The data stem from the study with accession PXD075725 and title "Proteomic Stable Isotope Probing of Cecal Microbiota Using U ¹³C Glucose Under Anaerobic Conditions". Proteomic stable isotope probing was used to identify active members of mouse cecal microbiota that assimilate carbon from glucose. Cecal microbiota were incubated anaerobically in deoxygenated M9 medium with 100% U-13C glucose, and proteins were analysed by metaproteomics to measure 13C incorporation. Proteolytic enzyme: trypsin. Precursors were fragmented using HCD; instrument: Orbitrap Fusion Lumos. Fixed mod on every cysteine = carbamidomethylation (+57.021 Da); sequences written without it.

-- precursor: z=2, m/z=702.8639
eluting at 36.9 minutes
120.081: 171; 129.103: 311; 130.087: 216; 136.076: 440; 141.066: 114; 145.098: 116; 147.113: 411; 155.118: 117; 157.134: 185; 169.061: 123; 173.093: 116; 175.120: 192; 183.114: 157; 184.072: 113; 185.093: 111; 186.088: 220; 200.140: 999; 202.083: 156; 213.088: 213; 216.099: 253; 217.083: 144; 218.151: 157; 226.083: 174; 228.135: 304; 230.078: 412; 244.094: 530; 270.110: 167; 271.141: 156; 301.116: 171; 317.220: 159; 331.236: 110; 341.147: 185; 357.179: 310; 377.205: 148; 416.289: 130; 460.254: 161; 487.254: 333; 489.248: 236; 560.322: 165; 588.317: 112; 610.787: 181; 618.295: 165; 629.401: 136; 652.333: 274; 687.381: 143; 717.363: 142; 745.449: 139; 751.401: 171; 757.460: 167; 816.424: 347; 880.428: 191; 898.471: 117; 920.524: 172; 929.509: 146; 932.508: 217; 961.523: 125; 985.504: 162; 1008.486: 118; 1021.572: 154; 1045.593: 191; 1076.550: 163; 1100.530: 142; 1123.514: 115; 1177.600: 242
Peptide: NLTDSEAETIIAK
Match confidence: very high, 99%
Mods: none; Molecular formula: C59H101N15O24; Calculated monoisotopic mass: 1403.7144 Da; Measured neutral mass: 1403.713 Da; Order not fixed by the main ion series: N1-L2, S5-E6, A7-I10
Labelled peaks: 129.10 is y1-H2O, 130.09 is y1-NH3, 147.11 is y1, 200.14 is a2, 218.15 is y2, 228.14 is b2, 331.24 is y3, 745.45 is y7, 961.52 is y9, 1076.55 is y10, 1177.60 is y11
Looks chimeric with: ATSDTIENLGIDR (2+), giving 173.09 is b2, 175.12 is y1, 460.25 is y4, 687.38 is y6, 816.42 is y7, 929.51 is y8